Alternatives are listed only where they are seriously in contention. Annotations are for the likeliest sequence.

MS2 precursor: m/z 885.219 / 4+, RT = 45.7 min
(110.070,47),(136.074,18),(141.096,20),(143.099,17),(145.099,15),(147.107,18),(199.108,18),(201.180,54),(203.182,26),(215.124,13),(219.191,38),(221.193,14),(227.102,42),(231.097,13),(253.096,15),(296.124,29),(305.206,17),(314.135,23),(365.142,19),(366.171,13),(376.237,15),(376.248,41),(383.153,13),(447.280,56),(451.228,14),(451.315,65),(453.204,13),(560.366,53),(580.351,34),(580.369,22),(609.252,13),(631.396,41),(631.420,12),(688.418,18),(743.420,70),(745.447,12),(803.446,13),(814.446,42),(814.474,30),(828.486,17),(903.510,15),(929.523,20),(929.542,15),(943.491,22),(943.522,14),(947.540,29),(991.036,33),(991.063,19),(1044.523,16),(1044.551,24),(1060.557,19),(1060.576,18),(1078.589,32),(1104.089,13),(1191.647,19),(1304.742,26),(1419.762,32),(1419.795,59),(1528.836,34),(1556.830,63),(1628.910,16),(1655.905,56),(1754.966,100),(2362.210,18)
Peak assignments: imm(H) at 110.070; imm(Y) at 136.074; internal PE-CO at 199.108; internal PE at 227.102; internal TE at 231.097; internal PES-H2O at 296.124; internal PES at 314.135; b1 at 376.248; b2 at 447.280; internal DHVV at 451.228; y1 at 451.315; b3 at 560.366; y2 at 580.369; b4 at 631.396; b5 at 688.418; y3 at 743.420; b6 at 745.447; y4 at 814.474; b7-H2O at 828.486; b8-H2O at 929.542; y5 at 943.491; b8 at 947.540; b17^2 at 991.036; y6 at 1044.551; b9-H2O at 1060.576; b9 at 1078.589; b19^2 at 1104.089; b10 at 1191.647; b11 at 1304.742; b12 at 1419.795; a13 at 1528.836; b13 at 1556.830; b14 at 1655.905; b15 at 1754.966
Potential peptides:
- [iTRAQ8plex]-AALAGGTTMIIDHVVPEPESSLTEAYEK[iTRAQ8plex] (very high)
Mods: an iTRAQ 8-plex tag on the N-terminus and an iTRAQ 8-plex tag on K28
Monoisotopic mass: 3536.8534 Da
Matched intensity: 66%
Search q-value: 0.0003
Observed mass: 3536.847 Da

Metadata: The sample originates from Mus musculus. Conditions of this sample: material: cultured fibroblast cells; time: 24 h treatment; medium: DMEM with 10% fetal bovine serum; mixed in run: normal NIH-3T3 and Ras-transformed NIH-3T3 cells treated with vehicle (DMSO), geldanamycin, PU-H71 or pochoxime A. Digestion enzyme: trypsin. The experiment used TripleTOF 5600 as its mass spectrometer.